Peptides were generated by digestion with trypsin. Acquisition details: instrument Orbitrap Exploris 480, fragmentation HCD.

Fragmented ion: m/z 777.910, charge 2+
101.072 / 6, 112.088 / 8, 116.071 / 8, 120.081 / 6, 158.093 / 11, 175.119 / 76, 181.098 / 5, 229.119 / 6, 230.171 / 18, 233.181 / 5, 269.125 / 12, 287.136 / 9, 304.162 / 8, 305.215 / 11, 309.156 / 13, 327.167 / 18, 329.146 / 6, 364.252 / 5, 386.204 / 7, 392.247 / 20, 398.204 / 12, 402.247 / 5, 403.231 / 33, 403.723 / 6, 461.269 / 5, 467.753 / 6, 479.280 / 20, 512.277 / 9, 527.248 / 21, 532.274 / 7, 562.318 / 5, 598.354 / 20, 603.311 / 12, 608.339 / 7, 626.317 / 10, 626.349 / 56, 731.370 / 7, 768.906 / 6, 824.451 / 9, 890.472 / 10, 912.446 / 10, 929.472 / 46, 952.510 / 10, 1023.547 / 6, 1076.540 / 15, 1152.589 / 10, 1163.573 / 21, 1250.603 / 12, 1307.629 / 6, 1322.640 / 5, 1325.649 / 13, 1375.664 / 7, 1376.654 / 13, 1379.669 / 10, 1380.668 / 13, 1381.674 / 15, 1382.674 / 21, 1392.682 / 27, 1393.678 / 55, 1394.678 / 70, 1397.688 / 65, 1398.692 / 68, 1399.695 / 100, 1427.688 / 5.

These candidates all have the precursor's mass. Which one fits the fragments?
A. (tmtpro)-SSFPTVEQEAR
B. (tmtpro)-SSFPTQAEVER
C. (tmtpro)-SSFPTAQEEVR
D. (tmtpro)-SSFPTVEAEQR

Final answer: B, (tmtpro)-SSFPTQAEVER. Matching the b and y ions to the spectrum gives 9 for A, 16 for B, 13 for C and 9 for D.

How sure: 99%
Assigned peaks: 175.119 y1, 304.162 y2, 403.231 y3, 532.274 y4, 603.311 y5, 731.370 y6, 929.472 y8, 1076.540 y9, 1163.573 y10, 392.247 b1, 479.280 b2, 626.349 b3, 824.451 b5, 952.510 b6, 1023.547 b7, 1152.589 b8, 158.093 y1-NH3, 287.136 y2-NH3, 386.204 y3-NH3, 912.446 y8-NH3, 461.269 b2-H2O, 608.339 b3-H2O, 364.252 a1, 598.354 a3, 768.906 precursor-H2O(2+), 309.156 int. PTQ-H2O, 327.167 int. PTQ, 329.146 int. QAE, 398.204 int. PTQA, 527.248 int. PTQAE, 626.317 int. PTQAEV, 101.072 immonium Q, 112.088 immonium R-NH3, 120.081 immonium F, 305.215 intact tag